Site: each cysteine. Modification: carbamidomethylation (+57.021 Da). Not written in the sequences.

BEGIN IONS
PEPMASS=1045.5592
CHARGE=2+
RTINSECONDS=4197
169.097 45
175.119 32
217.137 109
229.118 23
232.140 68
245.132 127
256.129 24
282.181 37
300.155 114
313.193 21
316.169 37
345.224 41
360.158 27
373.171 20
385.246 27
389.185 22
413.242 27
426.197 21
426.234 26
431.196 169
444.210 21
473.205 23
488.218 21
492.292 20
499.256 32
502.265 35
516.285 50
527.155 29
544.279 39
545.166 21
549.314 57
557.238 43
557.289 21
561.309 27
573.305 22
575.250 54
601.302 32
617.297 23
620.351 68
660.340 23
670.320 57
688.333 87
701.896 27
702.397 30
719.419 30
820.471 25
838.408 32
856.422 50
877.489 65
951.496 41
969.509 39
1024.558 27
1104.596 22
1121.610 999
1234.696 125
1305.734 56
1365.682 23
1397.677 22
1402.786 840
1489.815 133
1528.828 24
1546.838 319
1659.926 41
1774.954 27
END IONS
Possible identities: {"MLADLGSPALPFGTVAGFIGR": "very high, 99%"}
Molecular formula: C96H152N24O26S; Calculated monoisotopic mass: 2089.1030 Da; Error: +0.4 ppm; Matched intensity: 90%; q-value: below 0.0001; Protein: Phosphoglycolate phosphatase, plasmid (cbbZP, P40853); Species: Cupriavidus necator; Neutral mass: 2089.104 Da
Fragment matches: 1121.610 is y11, 1402.786 is y14, 1546.838 is y16, 431.196 is b4, 1489.815 is y15, 245.132 is b2, 1234.696 is y12, 300.155 is int LAD, 217.137 is a2, 688.333 is b7, 620.351 is y6, 232.140 is y2, 877.489 is y9, 670.320 is b7-H2O, 549.314 is y5, 1305.734 is y13, 856.422 is b9, 516.285 is a5, 169.097 is int PA, 345.224 is y3, 951.496 is b10-H2O, 1659.926 is y17, 544.279 is b5, 969.509 is b10, 316.169 is b3, 282.181 is int PAL, 502.265 is int PFGTV, 175.119 is y1, 838.408 is b9-H2O, 601.302 is b6, 702.397 is y7-NH3, 719.419 is y7, 1024.558 is y10, 561.309 is y11++, 413.242 is int LADL, 701.896 is y14++, 1774.954 is y18, 820.471 is y8, 256.129 is int SPA, 1528.828 is y16-H2O, 229.118 is int DL, 660.340 is a7, 573.305 is a6, 492.292 is y4, 373.171 is int DLGS

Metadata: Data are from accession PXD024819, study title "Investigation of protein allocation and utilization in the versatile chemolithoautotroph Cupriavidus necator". The sample originates from Cupriavidus necator H16. Sample conditions: strain: H16 (DSM 428); genome: GCA_000009285.2; material: whole cells; setting: chemostat steady state; medium: minimal medium, ammonium limitation (fructose carbon source); dilution rate: 0.25 per hour. Protease for the digest: trypsin. Acquisition: HCD on Q Exactive HF.